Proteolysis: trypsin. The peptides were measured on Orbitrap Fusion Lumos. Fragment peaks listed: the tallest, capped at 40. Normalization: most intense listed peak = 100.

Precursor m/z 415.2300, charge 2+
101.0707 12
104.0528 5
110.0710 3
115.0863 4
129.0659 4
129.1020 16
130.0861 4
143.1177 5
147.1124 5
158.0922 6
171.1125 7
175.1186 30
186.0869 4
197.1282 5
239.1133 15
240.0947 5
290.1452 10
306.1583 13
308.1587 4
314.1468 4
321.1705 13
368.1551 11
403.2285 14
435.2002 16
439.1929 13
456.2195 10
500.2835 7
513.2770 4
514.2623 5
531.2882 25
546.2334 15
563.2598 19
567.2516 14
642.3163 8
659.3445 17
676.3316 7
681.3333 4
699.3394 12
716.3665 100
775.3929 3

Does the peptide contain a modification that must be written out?
None.

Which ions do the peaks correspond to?
175.1186	y1
290.1452	y2
403.2285	y3
531.2882	y4
659.3445	y5
716.3665	y6
171.1125	b2
158.0922	y1-NH3
513.2770	y4-H2O
514.2623	y4-NH3
642.3163	y5-NH3
321.1705	y5-H2O²⁺
699.3394	y6-NH3
143.1177	a2
186.0869	int. GQ
314.1468	int. GQQ
101.0707	imm. Q

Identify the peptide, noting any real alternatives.
IGQQIDR (confident)
Probable second peptide in the scan: THEAQIQEMR [z=3] - b2 239.1133, y2 306.1583, b3 368.1551, y3 435.2002, b4 439.1929, y4 563.2598, b5 567.2516